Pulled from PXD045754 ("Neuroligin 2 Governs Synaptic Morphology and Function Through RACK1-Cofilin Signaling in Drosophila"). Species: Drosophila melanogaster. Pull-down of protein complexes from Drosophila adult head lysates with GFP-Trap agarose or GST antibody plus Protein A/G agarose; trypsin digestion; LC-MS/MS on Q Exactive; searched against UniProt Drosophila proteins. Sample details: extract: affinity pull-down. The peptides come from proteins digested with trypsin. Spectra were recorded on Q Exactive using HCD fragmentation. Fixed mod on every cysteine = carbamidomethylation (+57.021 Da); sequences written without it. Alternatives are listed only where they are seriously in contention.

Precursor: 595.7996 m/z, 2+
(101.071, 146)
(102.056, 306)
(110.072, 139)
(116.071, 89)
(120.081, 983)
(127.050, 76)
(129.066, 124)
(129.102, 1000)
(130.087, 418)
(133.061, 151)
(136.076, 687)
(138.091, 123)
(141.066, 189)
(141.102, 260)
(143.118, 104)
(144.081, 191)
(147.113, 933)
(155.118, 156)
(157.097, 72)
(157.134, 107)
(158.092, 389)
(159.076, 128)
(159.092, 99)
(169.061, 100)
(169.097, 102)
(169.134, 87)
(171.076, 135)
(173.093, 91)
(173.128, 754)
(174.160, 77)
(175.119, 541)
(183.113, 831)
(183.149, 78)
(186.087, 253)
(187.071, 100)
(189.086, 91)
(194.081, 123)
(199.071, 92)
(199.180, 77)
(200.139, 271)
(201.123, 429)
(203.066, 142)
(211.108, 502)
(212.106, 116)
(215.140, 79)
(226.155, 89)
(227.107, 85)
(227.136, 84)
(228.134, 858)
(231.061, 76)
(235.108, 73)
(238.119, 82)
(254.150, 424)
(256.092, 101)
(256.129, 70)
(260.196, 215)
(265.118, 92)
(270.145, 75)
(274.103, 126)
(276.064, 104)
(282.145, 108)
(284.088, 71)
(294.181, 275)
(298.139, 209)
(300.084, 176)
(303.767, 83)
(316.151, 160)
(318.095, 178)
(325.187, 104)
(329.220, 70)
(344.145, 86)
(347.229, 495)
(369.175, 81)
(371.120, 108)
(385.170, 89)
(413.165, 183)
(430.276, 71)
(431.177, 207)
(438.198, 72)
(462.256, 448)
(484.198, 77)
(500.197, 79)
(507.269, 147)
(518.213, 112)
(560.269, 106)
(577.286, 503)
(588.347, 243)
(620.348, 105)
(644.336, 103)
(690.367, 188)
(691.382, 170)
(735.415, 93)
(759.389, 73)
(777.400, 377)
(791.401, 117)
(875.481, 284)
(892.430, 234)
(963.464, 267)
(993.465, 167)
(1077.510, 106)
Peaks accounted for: [(147.113, "y1 +K"), (260.196, "y2 +L"), (347.229, "y3 +S"), (462.256, "y4 +D"), (577.286, "y5 +D"), (690.367, "y6 +L"), (777.400, "y7 +S"), (892.430, "y8 +D"), (963.464, "y9 +A"), (1077.510, "y10 +N"), (228.134, "b2 +LN"), (129.102, "y1-18"), (130.087, "y1-17"), (329.220, "y3-18"), (759.389, "y7-18"), (211.108, "b2-17"), (282.145, "b3-17"), (200.139, "a2"), (256.092, "internal ADS-18"), (274.103, "internal ADS"), (298.139, "internal DSL-18"), (300.084, "internal DDS-18"), (316.151, "internal DSL"), (318.095, "internal DDS"), (344.145, "internal LDD"), (431.177, "internal DSLD")]
Potential peptides:
1. LNADSLDDSLK (0.99)
Chemical formula: C49H83N13O21; Error: +1.7 ppm; Backbone bonds with an ion: 10 of 10; Protein match: Serine protease inhibitor 88Ea (Spn88Ea, Q9VFC2); Species: Drosophila melanogaster; Neutral mass: 1189.585 Da